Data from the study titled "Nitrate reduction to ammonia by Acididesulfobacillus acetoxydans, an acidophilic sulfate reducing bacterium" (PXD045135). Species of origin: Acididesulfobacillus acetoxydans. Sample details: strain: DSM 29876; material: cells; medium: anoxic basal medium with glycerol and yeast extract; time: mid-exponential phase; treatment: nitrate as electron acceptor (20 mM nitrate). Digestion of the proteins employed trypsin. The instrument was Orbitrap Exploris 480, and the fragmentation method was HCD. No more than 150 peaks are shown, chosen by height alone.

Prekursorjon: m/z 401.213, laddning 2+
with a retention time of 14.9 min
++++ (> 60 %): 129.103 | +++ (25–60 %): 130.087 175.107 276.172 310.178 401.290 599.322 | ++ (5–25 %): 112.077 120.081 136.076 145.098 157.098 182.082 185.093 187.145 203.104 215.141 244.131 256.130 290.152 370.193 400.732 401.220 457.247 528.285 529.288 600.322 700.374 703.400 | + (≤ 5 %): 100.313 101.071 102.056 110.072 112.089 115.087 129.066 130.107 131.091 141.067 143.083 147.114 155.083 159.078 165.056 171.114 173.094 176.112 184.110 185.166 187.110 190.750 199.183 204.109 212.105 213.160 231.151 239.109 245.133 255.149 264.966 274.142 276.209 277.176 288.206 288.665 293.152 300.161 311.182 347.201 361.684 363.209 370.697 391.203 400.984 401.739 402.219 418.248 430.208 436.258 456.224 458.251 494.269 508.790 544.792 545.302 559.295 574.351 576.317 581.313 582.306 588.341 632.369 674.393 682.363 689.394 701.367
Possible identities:
1) TTAAFKY (confidence 99%)
Modified residues: none; Elemental formula: C38H56N8O11; From protein: Sulfite reductase (NADPH) (DEACI_0669, A0A8S0X3E4); Organism: Acididesulfobacillus acetoxydans
Assigned peaks: y1+ 182.082, y2+ 310.178, y3+ 457.247, y4+ 528.285, y5+ 599.322, y6+ 700.374, b2+ 203.104, b3+ 274.142, y2-NH3+ 293.152, y6-H2O+ 682.363, b2-H2O+ 185.093, b3-H2O+ 256.130, a2+ 175.107, int AA-CO 115.087, int AA 143.083, int TA-CO 145.098, int TA-H2O 155.083, int TA 173.094, int TAA 244.131, int FK 276.172, int AAF 290.152, int TAAF 391.203, int AAFK 418.248, immonium F 120.081, immonium Y 136.076, a2+ 13C 176.112, b2+ 13C 204.109, int FK 13C 277.176, y2+ 13C 311.182, y3+ 13C 458.251, y4+ 13C 529.288, y5+ 13C 600.322